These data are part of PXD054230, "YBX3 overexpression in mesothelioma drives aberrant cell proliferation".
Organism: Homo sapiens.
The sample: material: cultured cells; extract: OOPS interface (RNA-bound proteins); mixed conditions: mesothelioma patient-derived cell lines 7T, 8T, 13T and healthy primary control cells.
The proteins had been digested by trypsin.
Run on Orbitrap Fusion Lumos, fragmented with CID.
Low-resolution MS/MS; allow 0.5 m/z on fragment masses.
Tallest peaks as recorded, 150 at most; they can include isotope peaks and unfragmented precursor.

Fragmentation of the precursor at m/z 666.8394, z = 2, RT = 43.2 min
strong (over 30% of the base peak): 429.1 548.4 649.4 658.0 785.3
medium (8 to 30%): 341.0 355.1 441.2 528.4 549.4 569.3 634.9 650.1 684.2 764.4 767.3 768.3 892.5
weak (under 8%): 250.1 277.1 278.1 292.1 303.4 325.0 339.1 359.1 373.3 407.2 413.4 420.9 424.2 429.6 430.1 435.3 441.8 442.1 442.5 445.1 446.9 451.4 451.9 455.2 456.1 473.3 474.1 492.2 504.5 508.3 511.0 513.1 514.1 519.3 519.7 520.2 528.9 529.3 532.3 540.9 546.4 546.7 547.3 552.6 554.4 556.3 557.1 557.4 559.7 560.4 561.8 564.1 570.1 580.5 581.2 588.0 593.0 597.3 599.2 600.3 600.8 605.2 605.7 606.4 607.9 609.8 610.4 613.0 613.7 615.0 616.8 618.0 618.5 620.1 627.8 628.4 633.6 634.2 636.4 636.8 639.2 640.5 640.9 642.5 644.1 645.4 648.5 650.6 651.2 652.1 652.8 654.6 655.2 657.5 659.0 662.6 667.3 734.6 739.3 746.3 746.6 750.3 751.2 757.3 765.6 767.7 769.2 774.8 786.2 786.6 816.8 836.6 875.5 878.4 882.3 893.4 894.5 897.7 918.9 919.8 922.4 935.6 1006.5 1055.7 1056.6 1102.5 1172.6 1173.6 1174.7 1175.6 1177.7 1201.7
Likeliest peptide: NYYQDTPK(+304.21), 99%
Mods: a TMTpro tag on K8; Molecular formula: C54[13C]7H90N12[15N]2O19; Intensity explained: 58%; Protein: Nucleolar protein 16 (NOP16, Q9Y3C1); Species: Homo sapiens; Neutral mass: 1331.664 Da; Residues the ladder does not order: N1-Y2
Ions assigned:
a2: 250.1
b2: 278.1
b3: 441.2
y1: 451.4
y6++: 528.4
y2: 548.4
y2 iso1: 549.4
b4: 569.3
b4 iso1: 570.1
y3: 649.4
prec-H2O++: 658.0
b5: 684.2
y4: 764.4
y4 iso1: 765.6
b6-H2O: 767.3
b6-NH3: 768.3
b6-NH3 iso1: 769.2
b6: 785.3
b6 iso1: 786.2
y5-NH3: 875.5
b7: 882.3
y5: 892.5
y5 iso1: 893.4
y6: 1055.7
y6 iso1: 1056.6